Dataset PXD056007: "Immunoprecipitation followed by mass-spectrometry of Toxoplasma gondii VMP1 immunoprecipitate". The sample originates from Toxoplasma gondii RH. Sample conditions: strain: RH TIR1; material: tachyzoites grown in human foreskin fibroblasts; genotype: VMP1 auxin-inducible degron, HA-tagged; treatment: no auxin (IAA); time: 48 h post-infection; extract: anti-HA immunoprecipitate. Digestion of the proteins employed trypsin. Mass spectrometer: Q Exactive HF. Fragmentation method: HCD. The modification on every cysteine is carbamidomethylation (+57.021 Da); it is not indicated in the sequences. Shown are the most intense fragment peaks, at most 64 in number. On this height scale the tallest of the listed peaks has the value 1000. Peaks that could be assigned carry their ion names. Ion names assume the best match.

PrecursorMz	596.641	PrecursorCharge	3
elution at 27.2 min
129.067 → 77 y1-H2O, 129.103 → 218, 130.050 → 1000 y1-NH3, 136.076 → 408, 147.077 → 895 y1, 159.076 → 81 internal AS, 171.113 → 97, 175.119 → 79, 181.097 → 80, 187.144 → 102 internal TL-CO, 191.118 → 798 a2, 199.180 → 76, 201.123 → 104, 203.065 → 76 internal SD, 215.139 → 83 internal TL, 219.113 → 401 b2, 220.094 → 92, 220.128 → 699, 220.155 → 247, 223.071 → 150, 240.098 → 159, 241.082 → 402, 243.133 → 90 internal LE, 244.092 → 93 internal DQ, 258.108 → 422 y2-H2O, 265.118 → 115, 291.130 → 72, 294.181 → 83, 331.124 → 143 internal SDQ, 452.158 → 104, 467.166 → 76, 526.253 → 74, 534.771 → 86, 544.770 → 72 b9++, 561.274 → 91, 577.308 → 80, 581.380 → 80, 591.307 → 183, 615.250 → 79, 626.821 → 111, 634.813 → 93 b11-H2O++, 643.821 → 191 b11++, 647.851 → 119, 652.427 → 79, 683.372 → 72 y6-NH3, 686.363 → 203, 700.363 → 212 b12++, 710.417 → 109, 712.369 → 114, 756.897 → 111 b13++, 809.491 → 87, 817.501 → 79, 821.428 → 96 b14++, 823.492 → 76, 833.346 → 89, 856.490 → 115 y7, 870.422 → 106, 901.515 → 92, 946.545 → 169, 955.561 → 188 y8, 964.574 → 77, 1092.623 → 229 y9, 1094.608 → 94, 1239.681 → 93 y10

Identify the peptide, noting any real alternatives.
FASDQFHVRPTLLEQ
Confidence: 99%

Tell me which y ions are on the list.
y1, y7, y8, y9 and y10.

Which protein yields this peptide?
Nucleoredoxin (BN1205_023230, A0A0F7UXJ4), residues 206 to 220.

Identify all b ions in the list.
b2, b9, b11, b12, b13 and b14.